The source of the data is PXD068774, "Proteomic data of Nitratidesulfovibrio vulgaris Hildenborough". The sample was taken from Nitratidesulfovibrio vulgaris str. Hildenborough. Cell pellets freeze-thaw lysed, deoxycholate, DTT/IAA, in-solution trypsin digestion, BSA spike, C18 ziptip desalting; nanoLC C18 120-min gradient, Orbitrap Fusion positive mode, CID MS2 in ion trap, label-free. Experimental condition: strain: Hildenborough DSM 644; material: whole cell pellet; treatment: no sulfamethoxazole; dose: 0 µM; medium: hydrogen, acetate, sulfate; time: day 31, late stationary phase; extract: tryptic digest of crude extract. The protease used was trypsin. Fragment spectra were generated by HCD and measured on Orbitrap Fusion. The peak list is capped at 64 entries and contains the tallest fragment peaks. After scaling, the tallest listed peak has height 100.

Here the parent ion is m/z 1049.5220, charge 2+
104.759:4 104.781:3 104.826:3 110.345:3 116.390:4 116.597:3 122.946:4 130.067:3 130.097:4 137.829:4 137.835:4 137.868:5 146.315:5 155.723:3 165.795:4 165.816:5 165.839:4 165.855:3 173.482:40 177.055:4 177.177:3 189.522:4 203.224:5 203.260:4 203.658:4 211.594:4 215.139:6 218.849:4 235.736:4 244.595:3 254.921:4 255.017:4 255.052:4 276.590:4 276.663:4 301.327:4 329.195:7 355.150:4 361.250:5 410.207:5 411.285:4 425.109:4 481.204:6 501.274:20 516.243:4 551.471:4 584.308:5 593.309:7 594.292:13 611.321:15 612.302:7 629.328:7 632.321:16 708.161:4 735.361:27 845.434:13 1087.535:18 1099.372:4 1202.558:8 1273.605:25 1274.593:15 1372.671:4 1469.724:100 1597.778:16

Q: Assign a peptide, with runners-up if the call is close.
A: {"LTTNAGAPVADNQNVMTAGPR": "99%"}

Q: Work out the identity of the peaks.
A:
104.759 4 n/a
104.781 3 n/a
104.826 3 n/a
110.345 3 n/a
116.390 4 n/a
116.597 3 n/a
122.946 4 n/a
130.067 3 n/a
130.097 4 n/a
137.829 4 n/a
137.835 4 n/a
137.868 5 n/a
146.315 5 n/a
155.723 3 n/a
165.795 4 n/a
165.816 5 n/a
165.839 4 n/a
165.855 3 n/a
173.482 40 n/a
177.055 4 n/a
177.177 3 n/a
189.522 4 n/a
203.224 5 n/a
203.260 4 n/a
203.658 4 n/a
211.594 4 n/a
215.139 6 b2
218.849 4 n/a
235.736 4 n/a
244.595 3 n/a
254.921 4 n/a
255.017 4 n/a
255.052 4 n/a
276.590 4 n/a
276.663 4 n/a
301.327 4 n/a
329.195 7 y3
355.150 4 n/a
361.250 5 n/a
410.207 5 n/a
411.285 4 n/a
425.109 4 n/a
481.204 6 n/a
501.274 20 b5
516.243 4 n/a
551.471 4 n/a
584.308 5 n/a
593.309 7 n/a
594.292 13 n/a
611.321 15 b7-H2O
612.302 7 b7-NH3
629.328 7 b7
632.321 16 y6
708.161 4 n/a
735.361 27 y14²⁺
845.434 13 y8
1087.535 18 y10
1099.372 4 n/a
1202.558 8 y11
1273.605 25 y12
1274.593 15 n/a
1372.671 4 y13
1469.724 100 y14
1597.778 16 b16